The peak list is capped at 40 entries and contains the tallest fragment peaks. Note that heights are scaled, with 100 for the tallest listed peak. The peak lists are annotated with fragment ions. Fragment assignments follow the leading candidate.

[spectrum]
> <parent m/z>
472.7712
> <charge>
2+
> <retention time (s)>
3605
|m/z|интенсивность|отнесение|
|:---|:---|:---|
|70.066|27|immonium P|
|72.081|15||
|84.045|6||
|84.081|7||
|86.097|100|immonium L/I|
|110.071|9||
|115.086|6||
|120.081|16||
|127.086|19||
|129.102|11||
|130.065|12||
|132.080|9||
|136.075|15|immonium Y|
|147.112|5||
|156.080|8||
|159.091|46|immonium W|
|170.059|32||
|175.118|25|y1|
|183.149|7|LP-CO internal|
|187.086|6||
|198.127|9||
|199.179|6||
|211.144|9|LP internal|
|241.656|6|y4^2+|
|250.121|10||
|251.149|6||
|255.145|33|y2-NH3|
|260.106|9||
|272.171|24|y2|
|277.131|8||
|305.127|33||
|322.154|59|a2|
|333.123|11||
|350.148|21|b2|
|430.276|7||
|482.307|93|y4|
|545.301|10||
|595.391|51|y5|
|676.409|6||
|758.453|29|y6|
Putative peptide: WYLPIPR
Confidence in the match: high
Competing matches: none close
Mods: none | Theoretical neutral mass: 943.5280 Da | Source protein: Acyltransferase (DGAT2, I6QM80) | Order not fixed by the main ion series: P4-I5

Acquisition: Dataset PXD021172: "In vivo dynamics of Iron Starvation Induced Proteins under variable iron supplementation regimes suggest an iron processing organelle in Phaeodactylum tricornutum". Organism of origin: Phaeodactylum tricornutum. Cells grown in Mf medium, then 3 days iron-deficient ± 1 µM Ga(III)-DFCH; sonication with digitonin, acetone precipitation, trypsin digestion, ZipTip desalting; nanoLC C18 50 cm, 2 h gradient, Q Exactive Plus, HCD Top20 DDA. Sample details: material: cells. Digestion protease: trypsin. Instrument: Q Exactive Plus.